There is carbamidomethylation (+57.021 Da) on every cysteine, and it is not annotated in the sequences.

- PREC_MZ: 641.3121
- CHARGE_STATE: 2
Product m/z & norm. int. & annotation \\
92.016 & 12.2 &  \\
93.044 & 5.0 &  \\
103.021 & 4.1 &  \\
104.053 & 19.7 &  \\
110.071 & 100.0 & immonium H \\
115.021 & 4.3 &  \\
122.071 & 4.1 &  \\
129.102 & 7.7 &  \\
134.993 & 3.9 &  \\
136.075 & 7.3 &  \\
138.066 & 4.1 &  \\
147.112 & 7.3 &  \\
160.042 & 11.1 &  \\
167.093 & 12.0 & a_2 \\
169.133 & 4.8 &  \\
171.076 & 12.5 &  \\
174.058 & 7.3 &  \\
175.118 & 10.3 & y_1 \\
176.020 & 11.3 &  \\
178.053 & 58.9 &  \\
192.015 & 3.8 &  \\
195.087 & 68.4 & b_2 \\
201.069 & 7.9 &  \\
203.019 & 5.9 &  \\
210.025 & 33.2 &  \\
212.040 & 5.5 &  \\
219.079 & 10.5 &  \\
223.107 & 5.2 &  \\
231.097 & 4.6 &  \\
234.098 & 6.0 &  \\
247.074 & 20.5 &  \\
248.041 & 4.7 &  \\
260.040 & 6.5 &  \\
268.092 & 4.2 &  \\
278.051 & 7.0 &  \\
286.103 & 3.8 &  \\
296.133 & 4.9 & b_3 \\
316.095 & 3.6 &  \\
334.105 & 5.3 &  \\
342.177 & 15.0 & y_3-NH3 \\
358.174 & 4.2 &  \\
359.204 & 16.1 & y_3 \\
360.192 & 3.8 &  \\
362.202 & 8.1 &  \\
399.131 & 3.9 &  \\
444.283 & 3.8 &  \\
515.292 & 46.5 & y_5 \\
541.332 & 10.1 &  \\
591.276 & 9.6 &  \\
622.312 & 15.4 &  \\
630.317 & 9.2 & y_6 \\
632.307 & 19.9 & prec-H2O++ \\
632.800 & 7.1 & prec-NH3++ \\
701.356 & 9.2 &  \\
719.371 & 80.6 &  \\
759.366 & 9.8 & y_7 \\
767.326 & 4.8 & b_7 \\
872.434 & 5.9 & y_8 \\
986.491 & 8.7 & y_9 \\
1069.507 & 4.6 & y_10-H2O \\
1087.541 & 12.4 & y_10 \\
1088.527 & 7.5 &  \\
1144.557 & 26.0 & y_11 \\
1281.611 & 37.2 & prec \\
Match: HGTNLEDGVPSR
Conf.: very high
Other candidates: none
PTMs: none; Theoretical neutral mass: 1280.6109 Da; Error: -1.0 ppm; Bond coverage: 9 of 11; Neutral mass: 1280.610 Da; Specificity: one end was not made by the enzyme

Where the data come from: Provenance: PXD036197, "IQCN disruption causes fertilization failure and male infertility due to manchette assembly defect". Sample: Mus musculus. Recorded for this sample: strain: C57BL/6J; material: testis; time: 8 weeks of age; extract: calmodulin immunoprecipitation eluate. The peptides result from digestion with trypsin. Measurements were performed with Q Exactive HF as the instrument. Multiply charged fragments may be listed at their singly charged m/z, since the data were charge-deconvoluted.